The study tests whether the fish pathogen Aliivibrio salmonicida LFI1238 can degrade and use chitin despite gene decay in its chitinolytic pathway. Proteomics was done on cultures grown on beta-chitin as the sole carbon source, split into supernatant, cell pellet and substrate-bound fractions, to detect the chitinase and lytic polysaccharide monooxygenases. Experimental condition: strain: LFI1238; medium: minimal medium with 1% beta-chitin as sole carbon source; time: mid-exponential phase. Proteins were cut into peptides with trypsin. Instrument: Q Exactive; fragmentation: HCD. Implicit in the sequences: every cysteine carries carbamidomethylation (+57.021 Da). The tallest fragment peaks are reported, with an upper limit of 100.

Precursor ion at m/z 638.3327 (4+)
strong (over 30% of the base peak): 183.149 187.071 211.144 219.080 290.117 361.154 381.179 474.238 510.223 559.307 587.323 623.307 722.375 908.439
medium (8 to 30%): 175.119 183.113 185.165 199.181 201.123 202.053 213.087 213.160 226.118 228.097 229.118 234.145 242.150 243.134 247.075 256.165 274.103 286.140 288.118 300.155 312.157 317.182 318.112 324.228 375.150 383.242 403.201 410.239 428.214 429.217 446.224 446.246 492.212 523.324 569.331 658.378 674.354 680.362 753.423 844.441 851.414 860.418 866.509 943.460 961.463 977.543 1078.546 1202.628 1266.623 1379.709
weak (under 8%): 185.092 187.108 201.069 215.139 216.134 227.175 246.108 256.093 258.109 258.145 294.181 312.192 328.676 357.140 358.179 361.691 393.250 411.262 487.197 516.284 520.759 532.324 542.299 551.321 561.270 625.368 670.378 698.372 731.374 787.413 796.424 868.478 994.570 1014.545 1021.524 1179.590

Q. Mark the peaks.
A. y2 = 234.145 | y3 = 381.179 | y4 = 510.223 | y5 = 623.307 | y5 2+ = 312.157 | y6 = 722.375 | y6 2+ = 361.691 | y7 = 851.414 | y8 = 908.439 | y9 = 1021.524 | y10 = 1078.546 | y11 = 1179.590 | y12 = 1266.623 | y13 = 1379.709 | b2 = 219.080 | b3 = 290.117 | b4 = 361.154 | b5 = 474.238 | b6 = 587.323 | b7 = 674.354 | b8 = 731.374 | b9 = 860.418 | b10 = 961.463 | y2-H2O = 216.134 | y3-CH4SO = 317.182 | y4-CH4SO = 446.224 | y4-H2O = 492.212 | y5-CH4SO = 559.307 | y6-CH4SO = 658.378 | y8-CH4SO = 844.441 | y10-CH4SO = 1014.545 | y12-CH4SO = 1202.628 | b2-H2O = 201.069 | b3-CH4SO = 226.118 | b5-CH4SO = 410.239 | b6-CH4SO = 523.324 | b9-CH4SO = 796.424 | b10-H2O = 943.460 | a5 = 446.246 | internal-LS-H2O = 183.113 | internal-PL-CO = 183.149 | internal-VL-CO = 185.165 | internal-GE = 187.071 | internal-LL-CO = 199.181 | internal-LS = 201.123 | internal-PL = 211.144 | internal-VL = 213.160 | internal-LE-CO = 215.139 | internal-LL = 227.175 | internal-STG-H2O = 228.097 | internal-EV = 229.118 | internal-LE = 243.134 | internal-STG = 246.108 | internal-SGE-H2O = 256.093 | internal-AAL = 256.165 | internal-LSG = 258.145 | internal-SGE = 274.103 | internal-GEV = 286.140 | internal-GET = 288.118 | internal-TPL-H2O = 294.181 | internal-LGE = 300.155 | internal-TPL = 312.192 | internal-PLL = 324.228 | internal-SGET = 375.150 | internal-M(+15.99)AAL = 403.201 | internal-PLLS = 411.262 | internal-PLLSTG = 569.331

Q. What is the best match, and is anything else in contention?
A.
1. AM(+15.99)AALLSGETPLLSTGLGEVLEM(+15.99)SK	0.99